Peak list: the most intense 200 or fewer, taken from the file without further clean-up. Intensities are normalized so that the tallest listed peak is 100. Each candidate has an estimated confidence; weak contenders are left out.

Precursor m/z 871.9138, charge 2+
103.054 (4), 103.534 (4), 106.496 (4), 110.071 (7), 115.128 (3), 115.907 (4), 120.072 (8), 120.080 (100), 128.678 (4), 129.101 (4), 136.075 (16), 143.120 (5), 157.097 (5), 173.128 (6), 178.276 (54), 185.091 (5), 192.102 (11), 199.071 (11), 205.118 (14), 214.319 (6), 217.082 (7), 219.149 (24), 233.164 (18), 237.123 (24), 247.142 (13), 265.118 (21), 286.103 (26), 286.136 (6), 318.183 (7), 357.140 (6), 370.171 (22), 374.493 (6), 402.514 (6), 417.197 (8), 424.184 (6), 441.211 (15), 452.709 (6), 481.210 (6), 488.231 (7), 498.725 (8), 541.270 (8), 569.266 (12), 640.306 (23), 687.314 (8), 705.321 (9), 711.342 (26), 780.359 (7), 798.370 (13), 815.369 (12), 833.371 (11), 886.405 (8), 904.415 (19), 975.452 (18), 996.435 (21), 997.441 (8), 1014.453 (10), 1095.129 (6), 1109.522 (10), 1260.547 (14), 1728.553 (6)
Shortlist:
* YTPSGQAGAAASESLFVS, probability 0.90
Mods: none
Molecular formula: C76H115N19O28
Calculated monoisotopic mass: 1741.8159 Da
Mass error: -1.6 ppm
Explained intensity: 42%
Backbone bonds with an ion: 6 of 17
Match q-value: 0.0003
Measured neutral mass: 1741.813 Da
Residues whose order the peaks leave open: Y1-T2, P3-A7, G8-A9, S12-F16, V17-S18
Matched peaks:
mz,ion
205.12,y2
265.12,b2
705.32,b7
833.37,b9
904.42,b10
975.45,b11
687.31,b7-H2O
815.37,b9-H2O
886.41,b10-H2O
1260.55,b14-H2O
237.12,a2
370.17,PSGQ internal
417.20,SESL internal
441.21,PSGQA internal
120.08,immonium F
136.08,immonium Y

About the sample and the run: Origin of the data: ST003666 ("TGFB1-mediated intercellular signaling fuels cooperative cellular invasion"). This one is from Homo sapiens. The digest was prepared with trypsin. Instrument: Thermo Orbitrap Fusion Lumos Tribrid; fragmentation: HCD.